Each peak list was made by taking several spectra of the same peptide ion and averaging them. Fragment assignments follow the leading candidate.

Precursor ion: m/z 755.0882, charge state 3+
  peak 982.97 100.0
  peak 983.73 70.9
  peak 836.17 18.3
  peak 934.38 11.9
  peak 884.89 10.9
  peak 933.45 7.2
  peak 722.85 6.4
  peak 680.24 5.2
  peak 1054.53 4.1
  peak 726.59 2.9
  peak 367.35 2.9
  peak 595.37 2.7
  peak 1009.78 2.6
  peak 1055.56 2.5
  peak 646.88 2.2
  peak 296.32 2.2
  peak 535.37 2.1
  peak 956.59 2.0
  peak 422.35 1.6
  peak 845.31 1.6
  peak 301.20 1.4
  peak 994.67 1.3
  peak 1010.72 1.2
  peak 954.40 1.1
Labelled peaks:
y3 +FQK	422.35
y4 +I	535.37
y8	1054.53
y14²⁺	884.89
y15²⁺ +V	934.38
y16²⁺ +P	982.97
b6	595.37
y8-H3PO4	956.59
y16-H3PO4²⁺	933.45
y8 M+1	1055.56
What it could be: {"VEAPVVPLLYKPLQT[Phospho]IFQK": 0.95}
PTMs: phosphorylation on T15 | Calculated monoisotopic mass: 2262.2429 Da | Bonds covered: 7 of 18

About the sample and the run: Material from Plasmodium falciparum was analysed. MS2 fragmentation method: CID. The fragment scans are low resolution (about ±0.5 m/z).